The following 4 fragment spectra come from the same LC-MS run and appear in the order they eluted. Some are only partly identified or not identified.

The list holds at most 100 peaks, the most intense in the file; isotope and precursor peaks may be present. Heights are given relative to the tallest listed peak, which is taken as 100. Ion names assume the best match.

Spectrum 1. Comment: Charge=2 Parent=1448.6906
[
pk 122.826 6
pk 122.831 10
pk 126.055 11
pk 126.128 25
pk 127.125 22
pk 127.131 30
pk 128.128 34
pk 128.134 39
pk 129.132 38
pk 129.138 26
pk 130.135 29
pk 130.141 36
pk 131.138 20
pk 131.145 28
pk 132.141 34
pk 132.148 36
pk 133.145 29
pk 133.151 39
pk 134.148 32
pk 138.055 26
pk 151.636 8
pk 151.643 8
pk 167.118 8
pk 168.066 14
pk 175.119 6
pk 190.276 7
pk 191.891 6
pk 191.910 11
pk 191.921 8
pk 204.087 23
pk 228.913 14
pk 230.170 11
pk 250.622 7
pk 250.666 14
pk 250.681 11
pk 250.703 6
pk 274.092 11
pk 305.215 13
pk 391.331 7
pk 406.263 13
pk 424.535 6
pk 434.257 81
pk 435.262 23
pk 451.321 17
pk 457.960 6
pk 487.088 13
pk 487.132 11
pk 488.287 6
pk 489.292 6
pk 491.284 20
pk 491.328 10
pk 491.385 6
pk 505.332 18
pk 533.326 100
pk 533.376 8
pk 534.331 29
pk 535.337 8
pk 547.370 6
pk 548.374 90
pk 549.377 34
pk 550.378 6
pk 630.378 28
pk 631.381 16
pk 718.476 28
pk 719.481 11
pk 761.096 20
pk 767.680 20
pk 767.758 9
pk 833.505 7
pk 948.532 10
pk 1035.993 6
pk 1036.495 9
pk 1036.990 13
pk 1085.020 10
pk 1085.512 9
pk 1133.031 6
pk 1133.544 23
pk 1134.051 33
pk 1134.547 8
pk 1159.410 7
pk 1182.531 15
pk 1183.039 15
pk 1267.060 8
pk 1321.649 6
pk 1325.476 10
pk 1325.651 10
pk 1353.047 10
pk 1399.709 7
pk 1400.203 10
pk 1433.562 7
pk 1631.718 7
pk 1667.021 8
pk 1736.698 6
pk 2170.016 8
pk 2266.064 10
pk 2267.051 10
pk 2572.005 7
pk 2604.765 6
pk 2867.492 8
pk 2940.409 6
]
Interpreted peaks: 126.128: reporter ion, 127.125: reporter ion, 127.131: reporter ion, 128.128: reporter ion, 128.134: reporter ion, 129.132: reporter ion, 129.138: reporter ion, 130.135: reporter ion, 130.141: reporter ion, 131.138: reporter ion, 131.145: reporter ion, 132.141: reporter ion, 132.148: reporter ion, 133.145: reporter ion, 133.151: reporter ion, 134.148: reporter ion, 305.215: whole tag, 406.263: a1, 434.257: b1, 435.262: b1 M+1, 451.321: y1, 488.287: internal-PPPPV, 505.332: a2, 533.326: b2, 534.331: b2 M+1, 535.337: b2 M+2, 548.374: y2, 549.377: y2 M+1, 550.378: y2 M+2, 630.378: b3, 631.381: b3 M+1, 718.476: y4, 719.481: y4 M+1, 833.505: y5, 948.532: y6, 1035.993: y16-H3PO4^2+, 1036.495: y16-H3PO4^2+ M+1, 1036.990: y16-H3PO4^2+ M+2, 1133.031: y18-H3PO4^2+, 1321.649: y9
Proposed sequence: [TMTpro]-EVPPPPVEES[Phospho]EEEDDDGLPK[TMTpro] picked at isotope +1
Confidence: 0.99
Mods: a TMTpro tag on the N-terminus, phosphorylation on S10 and a TMTpro tag on K20
Share of listed intensity explained: 63%
Protein match: Anthrax toxin receptor 1 (Antxr1, Q9CZ52)
Taxon: Mus musculus
Measured neutral mass: 2895.367 Da (M+1 peak)

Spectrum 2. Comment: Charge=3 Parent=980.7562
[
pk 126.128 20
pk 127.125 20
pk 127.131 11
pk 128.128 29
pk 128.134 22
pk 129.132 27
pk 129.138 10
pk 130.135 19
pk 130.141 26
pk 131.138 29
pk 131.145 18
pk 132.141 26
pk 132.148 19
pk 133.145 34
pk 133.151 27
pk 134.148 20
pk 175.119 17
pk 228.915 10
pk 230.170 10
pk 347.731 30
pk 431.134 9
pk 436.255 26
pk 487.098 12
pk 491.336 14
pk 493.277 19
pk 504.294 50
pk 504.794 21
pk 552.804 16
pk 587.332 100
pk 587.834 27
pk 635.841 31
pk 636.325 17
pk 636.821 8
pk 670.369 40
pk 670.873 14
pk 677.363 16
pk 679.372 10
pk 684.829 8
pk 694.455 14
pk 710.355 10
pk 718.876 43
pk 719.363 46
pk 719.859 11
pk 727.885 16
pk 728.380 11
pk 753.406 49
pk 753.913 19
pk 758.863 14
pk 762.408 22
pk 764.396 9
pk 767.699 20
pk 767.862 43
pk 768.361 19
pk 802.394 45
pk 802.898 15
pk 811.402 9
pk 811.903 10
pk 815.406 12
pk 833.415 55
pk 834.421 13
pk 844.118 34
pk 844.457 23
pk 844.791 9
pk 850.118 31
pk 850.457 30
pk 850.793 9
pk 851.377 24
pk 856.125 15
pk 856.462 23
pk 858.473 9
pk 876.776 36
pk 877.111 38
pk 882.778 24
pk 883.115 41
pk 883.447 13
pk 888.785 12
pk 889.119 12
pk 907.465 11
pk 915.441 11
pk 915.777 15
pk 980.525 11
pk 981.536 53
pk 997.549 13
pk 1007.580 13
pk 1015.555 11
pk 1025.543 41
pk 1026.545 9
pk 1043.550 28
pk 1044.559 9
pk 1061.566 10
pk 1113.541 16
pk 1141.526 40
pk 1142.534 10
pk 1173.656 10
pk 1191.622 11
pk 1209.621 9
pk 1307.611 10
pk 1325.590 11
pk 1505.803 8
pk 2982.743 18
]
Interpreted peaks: 126.128: reporter ion, 127.125: reporter ion, 127.131: reporter ion, 128.128: reporter ion, 128.134: reporter ion, 129.132: reporter ion, 129.138: reporter ion, 130.135: reporter ion, 130.141: reporter ion, 131.138: reporter ion, 131.145: reporter ion, 132.141: reporter ion, 132.148: reporter ion, 133.145: reporter ion, 133.151: reporter ion, 134.148: reporter ion, 175.119: y1, 347.731: y3^2+, 436.255: b1, 493.277: b2, 504.294: y6^2+, 504.794: y6^2+ M+1, 587.332: y8-H3PO4^2+, 587.834: y8-H3PO4^2+ M+1, 636.325: y8^2+, 636.821: y8^2+ M+1, 677.363: b4, 694.455: y3, 719.363: y10-H3PO4^2+, 719.859: y10-H3PO4^2+ M+1, 764.396: b5, 833.415: b6-H3PO4, 834.421: b6-H3PO4 M+1, 851.377: y12-H3PO4^2+, 1007.580: y6, 1043.550: b8-H3PO4, 1044.559: b8-H3PO4 M+1, 1113.541: a8, 1141.526: b8, 1142.534: b8 M+1, 1173.656: y8-H3PO4, 1307.611: b10-H3PO4
Proposed sequence: [TMTpro]-MGPSSS[Phospho]PIPS[Phospho]PS[Phospho]PS[Phospho]PTDSK[TMTpro]R
Confidence: 0.95
Mods: a TMTpro tag on the N-terminus, phosphorylation on S6, phosphorylation on S10, phosphorylation on S12, phosphorylation on S14 and a TMTpro tag on K19
Share of listed intensity explained: 47%
Protein match: Protein kinase C gamma type (Prkcg, P63318)
Taxon: Mus musculus
Measured neutral mass: 2939.247 Da

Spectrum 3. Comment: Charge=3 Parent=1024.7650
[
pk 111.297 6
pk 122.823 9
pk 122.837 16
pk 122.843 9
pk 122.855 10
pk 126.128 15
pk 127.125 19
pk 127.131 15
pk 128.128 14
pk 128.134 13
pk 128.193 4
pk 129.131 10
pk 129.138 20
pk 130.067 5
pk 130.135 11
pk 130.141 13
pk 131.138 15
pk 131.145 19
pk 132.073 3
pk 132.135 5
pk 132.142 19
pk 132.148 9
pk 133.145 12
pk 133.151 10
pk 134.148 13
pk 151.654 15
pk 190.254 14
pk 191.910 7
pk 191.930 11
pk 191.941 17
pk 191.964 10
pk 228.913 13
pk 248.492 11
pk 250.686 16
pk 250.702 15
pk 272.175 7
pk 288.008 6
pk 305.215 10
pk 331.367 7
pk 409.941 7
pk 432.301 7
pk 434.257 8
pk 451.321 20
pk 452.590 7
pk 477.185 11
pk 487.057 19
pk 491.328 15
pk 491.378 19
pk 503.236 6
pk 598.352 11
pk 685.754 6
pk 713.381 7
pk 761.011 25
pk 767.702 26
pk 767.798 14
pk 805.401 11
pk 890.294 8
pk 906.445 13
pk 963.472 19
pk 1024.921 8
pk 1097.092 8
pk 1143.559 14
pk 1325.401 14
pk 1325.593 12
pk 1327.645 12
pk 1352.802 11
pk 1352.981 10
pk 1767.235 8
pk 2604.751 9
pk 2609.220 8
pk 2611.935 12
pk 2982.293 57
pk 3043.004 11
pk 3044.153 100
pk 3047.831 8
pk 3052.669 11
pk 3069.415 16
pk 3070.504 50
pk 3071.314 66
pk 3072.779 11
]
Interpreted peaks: 126.128: reporter ion, 127.125: reporter ion, 127.131: reporter ion, 128.128: reporter ion, 128.134: reporter ion, 129.131: reporter ion, 129.138: reporter ion, 130.135: reporter ion, 130.141: reporter ion, 131.138: reporter ion, 131.145: reporter ion, 132.135: reporter ion, 132.142: reporter ion, 132.148: reporter ion, 133.145: reporter ion, 133.151: reporter ion, 134.148: reporter ion, 305.215: whole tag, 434.257: b1, 451.321: y1, 598.352: y2, 713.381: y3, 805.401: b4, 906.445: b5, 963.472: b6, 1143.559: b8-H2O
Proposed sequence: [TMTpro]-EENQTGPTTT[Phospho]PS[Phospho]DT[Phospho]QDLDM[Oxidation]K[TMTpro]
Confidence: 0.20
Other contenders: [TMTpro]-EENQTGPT[Phospho]TT[Phospho]PS[Phospho]DTQDLDM[Oxidation]K[TMTpro] [0.15]; [TMTpro]-EENQTGPTT[Phospho]T[Phospho]PS[Phospho]DTQDLDM[Oxidation]K[TMTpro] [0.10]; [TMTpro]-EENQTGPT[Phospho]TT[Phospho]PSDT[Phospho]QDLDM[Oxidation]K[TMTpro] [0.10]
Too few site-determining ions to place the modification firmly.
Measured neutral mass: 3071.273 Da

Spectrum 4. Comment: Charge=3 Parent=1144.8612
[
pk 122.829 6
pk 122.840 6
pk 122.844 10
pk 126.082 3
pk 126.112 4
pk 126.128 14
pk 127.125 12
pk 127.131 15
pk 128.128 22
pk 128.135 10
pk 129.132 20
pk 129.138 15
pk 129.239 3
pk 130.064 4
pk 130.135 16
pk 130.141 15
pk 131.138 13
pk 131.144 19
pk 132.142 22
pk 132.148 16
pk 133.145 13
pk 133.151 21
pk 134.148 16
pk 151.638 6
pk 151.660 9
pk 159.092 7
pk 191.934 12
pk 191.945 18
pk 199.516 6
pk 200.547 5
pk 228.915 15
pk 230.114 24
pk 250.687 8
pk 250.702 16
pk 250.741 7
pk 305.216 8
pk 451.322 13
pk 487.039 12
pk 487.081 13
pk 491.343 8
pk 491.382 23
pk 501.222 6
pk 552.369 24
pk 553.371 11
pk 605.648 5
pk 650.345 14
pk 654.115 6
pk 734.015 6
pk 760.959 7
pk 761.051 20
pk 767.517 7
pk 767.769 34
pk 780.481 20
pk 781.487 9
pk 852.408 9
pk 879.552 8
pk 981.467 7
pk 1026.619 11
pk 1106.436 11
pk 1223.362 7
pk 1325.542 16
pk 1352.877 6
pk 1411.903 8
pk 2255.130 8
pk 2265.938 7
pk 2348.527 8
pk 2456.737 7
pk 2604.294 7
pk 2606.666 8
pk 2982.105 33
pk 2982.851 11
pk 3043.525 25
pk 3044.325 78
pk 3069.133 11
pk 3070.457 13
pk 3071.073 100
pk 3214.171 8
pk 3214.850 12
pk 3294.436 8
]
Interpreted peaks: 126.128: reporter ion, 127.125: reporter ion, 127.131: reporter ion, 128.128: reporter ion, 128.135: reporter ion, 129.132: reporter ion, 129.138: reporter ion, 130.135: reporter ion, 130.141: reporter ion, 131.138: reporter ion, 131.144: reporter ion, 132.142: reporter ion, 132.148: reporter ion, 133.145: reporter ion, 133.151: reporter ion, 134.148: reporter ion, 305.216: whole tag, 451.322: y1, 552.369: y2, 553.371: y2 M+1, 650.345: b3, 780.481: y4, 781.487: y4 M+1, 852.408: b5, 879.552: y5, 1026.619: y6
Proposed sequence: [TMTpro]-DVMSDET[Phospho]NNEETESPSQEFVN[Deamidated]ITK[TMTpro]
Confidence: 0.85
Mods: a TMTpro tag on the N-terminus, phosphorylation on T7, deamidation on N21 and a TMTpro tag on K24
Share of listed intensity explained: 35%
Protein match: Microtubule-associated protein 1B (Map1b, P14873)
Taxon: Mus musculus
Measured neutral mass: 3431.562 Da

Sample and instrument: The specimen is from Mus musculus. Recorded for this sample: material: whole brain; time: postnatal day 21; extract: phosphopeptide immunoaffinity enrichment. The proteins were cleaved with trypsin. MS instrument: Orbitrap Fusion | fragmentation: HCD.